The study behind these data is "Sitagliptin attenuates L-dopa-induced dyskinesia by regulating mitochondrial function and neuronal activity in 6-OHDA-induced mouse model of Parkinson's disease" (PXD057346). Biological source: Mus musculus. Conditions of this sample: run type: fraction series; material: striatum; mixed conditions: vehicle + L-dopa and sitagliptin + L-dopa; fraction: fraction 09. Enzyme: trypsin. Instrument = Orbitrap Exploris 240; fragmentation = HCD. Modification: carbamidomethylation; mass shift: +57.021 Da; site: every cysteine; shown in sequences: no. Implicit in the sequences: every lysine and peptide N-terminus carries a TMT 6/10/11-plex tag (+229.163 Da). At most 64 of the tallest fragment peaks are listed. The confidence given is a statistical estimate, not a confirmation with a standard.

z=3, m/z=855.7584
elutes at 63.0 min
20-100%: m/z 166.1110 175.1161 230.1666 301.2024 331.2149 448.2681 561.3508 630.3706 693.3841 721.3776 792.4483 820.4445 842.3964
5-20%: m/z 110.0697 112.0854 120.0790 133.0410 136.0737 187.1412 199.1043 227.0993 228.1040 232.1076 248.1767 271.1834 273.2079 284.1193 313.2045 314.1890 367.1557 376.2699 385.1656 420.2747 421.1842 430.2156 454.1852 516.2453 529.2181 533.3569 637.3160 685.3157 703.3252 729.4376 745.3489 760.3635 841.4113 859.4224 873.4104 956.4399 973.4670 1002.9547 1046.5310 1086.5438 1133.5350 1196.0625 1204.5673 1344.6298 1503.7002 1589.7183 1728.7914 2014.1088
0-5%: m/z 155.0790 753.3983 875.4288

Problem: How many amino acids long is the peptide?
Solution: Residues: 21.

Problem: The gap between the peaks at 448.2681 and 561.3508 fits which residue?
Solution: Subtraction gives 113.0827, which matches the residue mass of leucine or isoleucine (L/I) (113.0841).

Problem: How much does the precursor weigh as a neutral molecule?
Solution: In daltons, 2564.253, from (m/z − 1.00728) × 3.

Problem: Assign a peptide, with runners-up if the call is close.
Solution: AFLCVPEGTSSTLNPTQSDRR - 0.99

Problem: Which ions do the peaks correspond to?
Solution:
112.0854	imm R-NH3
120.0790	imm F
133.0410	imm C(cam)
166.1110	y2 2+
175.1161	y1
199.1043	int. PT
227.0993	int. PE
230.1666	tag ion
273.2079	a1
284.1193	int. PEG
301.2024	b1
313.2045	y2-H2O
314.1890	y2-NH3
331.2149	y2
385.1656	int. PEGT
420.2747	a2
421.1842	int. FLC
430.2156	y7 2+
448.2681	b2
516.2453	y4-NH3
529.2181	int. PTQSD
533.3569	a3
561.3508	b3
685.3157	int. PTQSDR
693.3841	a4
721.3776	b4
745.3489	y6-NH3
760.3635	y14 2+
792.4483	a5
820.4445	b5
841.4113	y7-H2O
842.3964	y7-NH3
859.4224	y7
873.4104	y16 2+
956.4399	y8-NH3
973.4670	y8
1002.9547	y18 2+
1046.5310	b7
1086.5438	y9
1344.6298	y12-NH3
1728.7914	y16-NH3

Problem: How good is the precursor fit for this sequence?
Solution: By calculation the m/z is 855.7691, which means an error of -12.5 ppm.

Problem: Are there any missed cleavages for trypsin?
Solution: The missed-cleavage count is 1, with no cut after R20.

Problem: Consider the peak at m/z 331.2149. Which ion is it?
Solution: For m/z 331.2149, the assignment is y2: the last 2 residues (RR), charge 1+.

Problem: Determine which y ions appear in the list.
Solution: y1, y2, y7, y8, y9, y14, y16 and y18.